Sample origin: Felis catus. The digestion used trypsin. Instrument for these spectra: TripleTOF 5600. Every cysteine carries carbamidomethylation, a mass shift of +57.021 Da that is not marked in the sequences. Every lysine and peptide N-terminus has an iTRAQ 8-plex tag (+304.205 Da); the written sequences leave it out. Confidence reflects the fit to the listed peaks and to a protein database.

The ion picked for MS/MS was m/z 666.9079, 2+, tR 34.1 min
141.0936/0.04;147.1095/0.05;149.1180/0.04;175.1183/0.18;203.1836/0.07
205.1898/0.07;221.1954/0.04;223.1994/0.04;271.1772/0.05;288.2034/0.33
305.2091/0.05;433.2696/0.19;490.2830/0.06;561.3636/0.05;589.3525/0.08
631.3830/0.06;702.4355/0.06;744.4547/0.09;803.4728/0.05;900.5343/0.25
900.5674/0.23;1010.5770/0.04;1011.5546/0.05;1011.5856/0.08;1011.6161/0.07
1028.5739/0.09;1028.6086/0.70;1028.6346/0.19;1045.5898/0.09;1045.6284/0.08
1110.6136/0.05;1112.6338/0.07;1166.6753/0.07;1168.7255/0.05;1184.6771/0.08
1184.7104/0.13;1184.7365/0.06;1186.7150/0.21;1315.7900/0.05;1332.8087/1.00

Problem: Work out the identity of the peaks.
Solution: y1 (175.1183), y2-17 (271.1772), y2 (288.2034), whole tag (305.2091), b1 (433.2696), b2 (490.2830), a3 (561.3636), b3 (589.3525), y5 (631.3830), b4 (702.4355), y6 (744.4547), y8 (900.5674), b7-17 (1028.6086), b7 (1045.6284), prec (1332.8087)

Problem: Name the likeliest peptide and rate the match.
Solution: QGVLTLEIR
Probability correct: 0.99

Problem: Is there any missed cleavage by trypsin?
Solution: Zero missed sites.

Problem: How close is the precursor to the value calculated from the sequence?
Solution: Calculation gives m/z 666.9113, hence an error of -5.0 ppm.